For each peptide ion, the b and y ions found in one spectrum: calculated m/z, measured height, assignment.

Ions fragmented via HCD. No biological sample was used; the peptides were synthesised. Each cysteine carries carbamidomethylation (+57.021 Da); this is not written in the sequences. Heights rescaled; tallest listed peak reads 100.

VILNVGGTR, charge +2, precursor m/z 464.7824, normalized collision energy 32
175.119:6 = y1
213.160:41 = b2
326.244:3 = b3
333.188:4 = y3
358.706:1 = y7++
390.210:40 = y4
440.287:3 = b4
489.278:21 = y5
603.321:49 = y6
716.405:100 = y7
829.489:7 = y8

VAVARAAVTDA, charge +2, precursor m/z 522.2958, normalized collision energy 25
171.113:52 = b2
205.082:65 = y2
270.181:12 = b3
306.130:52 = y3
320.200:7 = b7++
341.218:3 = b4
369.735:12 = b8++
405.198:12 = y4
420.259:13 = b9++
437.243:9 = y9++
472.762:1 = y10++
476.235:1 = y5
477.772:32 = b10++
497.319:6 = b5
547.272:2 = y6
568.357:9 = b6
639.394:39 = b7
703.373:6 = y7
738.462:100 = b8
774.410:25 = y8
839.510:55 = b9
873.479:49 = y9
944.516:13 = y10
954.537:10 = b10

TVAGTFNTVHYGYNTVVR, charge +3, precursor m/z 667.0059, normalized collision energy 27
175.119:3 = y1
201.123:34 = b2
272.160:4 = b3
554.780:3 = y9++
588.346:1 = y5
654.838:2 = y11++
711.860:5 = y12++
785.394:8 = y13++
808.431:8 = y7
835.918:5 = y14++
864.429:23 = y15++
891.457:18 = b9
899.947:100 = y16++
949.481:1 = y17++
971.495:8 = y8
1108.553:12 = y9
1207.622:3 = y10
1308.670:1 = y11